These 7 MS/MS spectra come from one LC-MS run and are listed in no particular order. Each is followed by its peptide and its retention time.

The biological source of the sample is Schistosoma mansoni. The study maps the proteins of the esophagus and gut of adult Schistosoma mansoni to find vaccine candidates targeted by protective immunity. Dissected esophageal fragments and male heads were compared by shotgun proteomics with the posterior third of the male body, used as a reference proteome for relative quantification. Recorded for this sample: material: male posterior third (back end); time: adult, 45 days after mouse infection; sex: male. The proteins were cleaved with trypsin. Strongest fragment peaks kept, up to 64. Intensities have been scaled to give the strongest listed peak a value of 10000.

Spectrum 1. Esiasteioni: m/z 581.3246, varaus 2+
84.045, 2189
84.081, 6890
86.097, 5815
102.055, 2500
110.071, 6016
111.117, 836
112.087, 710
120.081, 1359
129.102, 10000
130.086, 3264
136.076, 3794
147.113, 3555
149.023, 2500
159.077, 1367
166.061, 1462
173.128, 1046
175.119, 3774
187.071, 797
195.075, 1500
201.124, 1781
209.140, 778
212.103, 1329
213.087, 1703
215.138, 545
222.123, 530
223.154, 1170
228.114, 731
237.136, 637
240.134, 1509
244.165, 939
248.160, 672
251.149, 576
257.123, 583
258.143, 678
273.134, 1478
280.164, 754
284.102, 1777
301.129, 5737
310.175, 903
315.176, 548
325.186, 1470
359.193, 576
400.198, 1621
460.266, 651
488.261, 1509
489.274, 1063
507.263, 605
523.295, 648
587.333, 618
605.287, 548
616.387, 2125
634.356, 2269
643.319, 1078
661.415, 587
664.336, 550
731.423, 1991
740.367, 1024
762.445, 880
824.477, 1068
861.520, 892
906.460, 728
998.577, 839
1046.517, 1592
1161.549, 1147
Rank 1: YHVKPNLYK [confident, 99%]
Assigned peaks: y1 at 147.113; y2 at 310.175; y5 at 634.356; y6 at 762.445; y7 at 861.520; y8 at 998.577; b2 at 301.129; b3 at 400.198; y1-H2O at 129.102; y1-NH3 at 130.086; a2 at 273.134; PNL internal at 325.186; K-NH3 immonium at 84.081; L/I immonium at 86.097; H immonium at 110.071; Y immonium at 136.076
Eluted at 23.5 min

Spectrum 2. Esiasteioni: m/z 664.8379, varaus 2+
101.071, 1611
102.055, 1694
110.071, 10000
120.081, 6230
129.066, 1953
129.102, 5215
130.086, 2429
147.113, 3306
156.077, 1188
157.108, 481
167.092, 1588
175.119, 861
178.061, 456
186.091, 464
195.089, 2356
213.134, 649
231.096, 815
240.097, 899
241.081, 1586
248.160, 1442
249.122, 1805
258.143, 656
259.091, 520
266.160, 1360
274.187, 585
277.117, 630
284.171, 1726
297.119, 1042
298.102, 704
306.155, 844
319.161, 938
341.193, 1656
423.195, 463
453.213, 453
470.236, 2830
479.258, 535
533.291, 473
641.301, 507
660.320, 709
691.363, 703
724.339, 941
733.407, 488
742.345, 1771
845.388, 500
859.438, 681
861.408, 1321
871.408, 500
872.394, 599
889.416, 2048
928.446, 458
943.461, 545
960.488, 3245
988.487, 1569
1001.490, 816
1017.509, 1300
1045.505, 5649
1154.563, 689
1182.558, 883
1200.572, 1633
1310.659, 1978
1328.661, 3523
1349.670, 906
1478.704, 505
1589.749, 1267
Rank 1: RTPDGNTFVGHK [confident, 99%]
Assigned peaks: y1 at 147.113; y2 at 284.171; y3 at 341.193; y8 at 859.438; b4 at 470.236; b6 at 641.301; b7 at 742.345; b8 at 889.416; b9 at 988.487; b10 at 1045.505; b11 at 1182.558; y1-H2O at 129.102; y1-NH3 at 130.086; y2-H2O at 266.160; y11-H2O at 1154.563; b4-NH3 at 453.213; b7-H2O at 724.339; b8-H2O at 871.408; b8-NH3 at 872.394; a9 at 960.488; a10 at 1017.509; precursor at 1328.661; GH-CO internal at 167.092; GH internal at 195.089; TF internal at 249.122; H immonium at 110.071; F immonium at 120.081
Eluted at 17.4 min

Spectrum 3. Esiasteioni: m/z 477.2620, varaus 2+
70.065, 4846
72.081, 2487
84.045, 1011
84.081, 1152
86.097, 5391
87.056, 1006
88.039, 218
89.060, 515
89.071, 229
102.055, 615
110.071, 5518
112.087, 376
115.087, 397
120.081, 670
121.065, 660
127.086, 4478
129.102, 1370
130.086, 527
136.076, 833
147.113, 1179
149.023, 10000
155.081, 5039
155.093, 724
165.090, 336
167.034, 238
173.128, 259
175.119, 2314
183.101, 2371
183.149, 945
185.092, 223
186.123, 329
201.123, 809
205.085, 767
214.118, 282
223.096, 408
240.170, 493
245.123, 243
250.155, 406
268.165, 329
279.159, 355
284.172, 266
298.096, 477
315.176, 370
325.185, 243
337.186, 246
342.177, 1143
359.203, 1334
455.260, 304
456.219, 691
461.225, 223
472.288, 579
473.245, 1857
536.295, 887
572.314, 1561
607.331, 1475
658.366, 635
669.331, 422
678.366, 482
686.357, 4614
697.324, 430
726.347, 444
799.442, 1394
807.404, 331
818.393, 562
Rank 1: GPINVNPSR [confident, 99%]
Assigned peaks: y1 at 175.119; y3 at 359.203; y4 at 473.245; y5 at 572.314; y6 at 686.357; y7 at 799.442; b2 at 155.081; b3 at 268.165; y2-NH3 at 245.123; y3-NH3 at 342.177; y4-NH3 at 456.219; y6-NH3 at 669.331; b3-H2O at 250.155; a2 at 127.086; a3 at 240.170; PS internal at 185.092; NV-CO internal at 186.123; NV internal at 214.118; PIN internal at 325.185; P immonium at 70.065; V immonium at 72.081; L/I immonium at 86.097; N immonium at 87.056; R-NH3 immonium at 112.087
Eluted at 29.2 min

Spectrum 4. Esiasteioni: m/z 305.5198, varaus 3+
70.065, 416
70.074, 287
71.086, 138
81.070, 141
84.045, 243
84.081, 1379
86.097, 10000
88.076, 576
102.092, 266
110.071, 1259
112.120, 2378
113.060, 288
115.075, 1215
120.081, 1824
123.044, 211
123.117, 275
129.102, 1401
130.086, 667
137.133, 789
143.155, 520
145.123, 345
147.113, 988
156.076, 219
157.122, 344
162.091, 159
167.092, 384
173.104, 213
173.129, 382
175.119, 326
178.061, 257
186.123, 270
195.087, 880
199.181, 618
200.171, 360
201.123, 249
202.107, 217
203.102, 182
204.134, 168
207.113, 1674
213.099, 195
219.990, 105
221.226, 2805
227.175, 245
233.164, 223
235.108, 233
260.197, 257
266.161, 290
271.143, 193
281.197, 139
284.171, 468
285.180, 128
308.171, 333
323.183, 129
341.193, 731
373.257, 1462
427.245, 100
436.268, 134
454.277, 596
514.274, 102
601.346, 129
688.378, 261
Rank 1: LLSFLGHK [confident, 99%]
Assigned peaks: y1 at 147.113; y2 at 284.171; y3 at 341.193; y4 at 454.277; y5 at 601.346; y6 at 688.378; b2 at 227.175; y1-H2O at 129.102; y1-NH3 at 130.086; y2-H2O at 266.161; y3-H2O at 323.183; y4-H2O at 436.268; a2 at 199.181; GH-CO internal at 167.092; LS-CO internal at 173.129; GH internal at 195.087; LS internal at 201.123; SF-CO internal at 207.113; SF internal at 235.108; LGH internal at 308.171; K-NH3 immonium at 84.081; L/I immonium at 86.097; H immonium at 110.071; F immonium at 120.081
Eluted at 60.6 min

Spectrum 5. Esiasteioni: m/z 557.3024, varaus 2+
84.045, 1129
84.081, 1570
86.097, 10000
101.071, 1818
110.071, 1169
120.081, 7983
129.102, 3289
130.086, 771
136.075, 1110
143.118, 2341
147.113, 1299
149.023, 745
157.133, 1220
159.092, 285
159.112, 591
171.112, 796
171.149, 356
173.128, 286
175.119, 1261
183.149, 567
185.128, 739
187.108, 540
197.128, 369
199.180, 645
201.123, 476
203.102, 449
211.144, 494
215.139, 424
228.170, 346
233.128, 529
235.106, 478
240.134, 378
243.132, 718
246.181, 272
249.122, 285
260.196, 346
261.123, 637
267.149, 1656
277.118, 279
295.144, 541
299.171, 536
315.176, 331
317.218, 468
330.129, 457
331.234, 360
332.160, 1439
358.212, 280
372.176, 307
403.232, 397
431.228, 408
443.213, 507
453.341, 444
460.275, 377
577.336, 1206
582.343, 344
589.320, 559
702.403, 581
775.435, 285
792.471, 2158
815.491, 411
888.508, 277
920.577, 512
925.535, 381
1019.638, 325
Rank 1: FFELPYAVK [confident, 99%]
Assigned peaks: y1 at 147.113; y2 at 246.181; y3 at 317.218; y5 at 577.336; b2 at 295.144; y1-H2O at 129.102; y1-NH3 at 130.086; y2-H2O at 228.170; a2 at 267.149; LP-CO internal at 183.149; LP internal at 211.144; EL-CO internal at 215.139; PY-CO internal at 233.128; YA internal at 235.106; EL internal at 243.132; FE-CO internal at 249.122; PY internal at 261.123; FE internal at 277.118; PYA internal at 332.160; PYAV internal at 431.228; E-H2O immonium at 84.045; K-NH3 immonium at 84.081; L/I immonium at 86.097; F immonium at 120.081; Y immonium at 136.075
Probable co-eluting peptide: GLQLLEEAIK, charge 2, m/z 557.33; its peaks: b2 at 171.112; y2 at 260.196; b3 at 299.171; y3 at 331.234; y4 at 460.275; y5 at 589.320; y6 at 702.403; y7 at 815.491
Eluted at 124.7 min

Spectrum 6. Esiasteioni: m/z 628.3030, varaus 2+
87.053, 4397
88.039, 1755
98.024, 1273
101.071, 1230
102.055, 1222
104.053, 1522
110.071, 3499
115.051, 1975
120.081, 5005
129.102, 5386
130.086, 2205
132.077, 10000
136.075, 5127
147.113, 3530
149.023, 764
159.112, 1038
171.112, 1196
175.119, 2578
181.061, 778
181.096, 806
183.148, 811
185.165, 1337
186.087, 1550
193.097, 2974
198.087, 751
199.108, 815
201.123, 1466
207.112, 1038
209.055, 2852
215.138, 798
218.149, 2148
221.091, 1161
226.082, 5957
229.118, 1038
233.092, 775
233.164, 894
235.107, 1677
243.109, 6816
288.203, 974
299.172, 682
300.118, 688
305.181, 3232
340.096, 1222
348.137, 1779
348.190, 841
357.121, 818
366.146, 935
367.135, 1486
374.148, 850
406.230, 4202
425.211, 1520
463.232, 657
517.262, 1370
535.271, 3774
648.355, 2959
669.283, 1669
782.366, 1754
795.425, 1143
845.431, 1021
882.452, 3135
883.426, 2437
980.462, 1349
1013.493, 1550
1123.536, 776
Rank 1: NQMSFIETSAK [confident, 99%]
Assigned peaks: y1 at 147.113; y2 at 218.149; y3 at 305.181; y4 at 406.230; y5 at 535.271; y6 at 648.355; y7 at 795.425; y8 at 882.452; y9 at 1013.493; b2 at 243.109; b3 at 374.148; y1-H2O at 129.102; y1-NH3 at 130.086; y2-NH3 at 201.123; y5-H2O at 517.262; y10-H2O at 1123.536; b2-NH3 at 226.082; b3-NH3 at 357.121; MSF-H2O internal at 348.137; SFI internal at 348.190; MSF internal at 366.146; Q immonium at 101.071; E immonium at 102.055; M immonium at 104.053; F immonium at 120.081
Eluted at 62.0 min

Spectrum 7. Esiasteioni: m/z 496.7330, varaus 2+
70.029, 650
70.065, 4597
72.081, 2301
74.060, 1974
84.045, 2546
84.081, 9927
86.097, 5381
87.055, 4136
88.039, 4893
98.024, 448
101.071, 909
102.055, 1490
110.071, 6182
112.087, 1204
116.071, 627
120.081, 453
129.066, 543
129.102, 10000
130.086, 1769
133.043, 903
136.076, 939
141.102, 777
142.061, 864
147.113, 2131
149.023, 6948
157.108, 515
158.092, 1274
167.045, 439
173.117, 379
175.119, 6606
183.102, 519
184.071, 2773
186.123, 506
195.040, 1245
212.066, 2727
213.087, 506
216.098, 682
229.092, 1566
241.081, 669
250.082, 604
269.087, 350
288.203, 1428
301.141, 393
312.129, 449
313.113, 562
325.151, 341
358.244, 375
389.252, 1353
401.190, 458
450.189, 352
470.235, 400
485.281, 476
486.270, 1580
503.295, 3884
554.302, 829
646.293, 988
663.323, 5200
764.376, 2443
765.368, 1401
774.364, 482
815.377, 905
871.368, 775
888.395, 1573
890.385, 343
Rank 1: NNTC[+57.0215]NTLR [confident, 99%]
Assigned peaks: y1 at 175.119; y2 at 288.203; y3 at 389.252; y4 at 503.295; y5 at 663.323; y6 at 764.376; b2 at 229.092; y1-H2O at 157.108; y1-NH3 at 158.092; y4-H2O at 485.281; y4-NH3 at 486.270; y5-NH3 at 646.293; b2-NH3 at 212.066; b3-H2O at 312.129; b3-NH3 at 313.113; a1 at 87.055; T immonium at 74.060; L/I immonium at 86.097; R-NH3 immonium at 112.087; C(cam) immonium at 133.043
Eluted at 13.6 min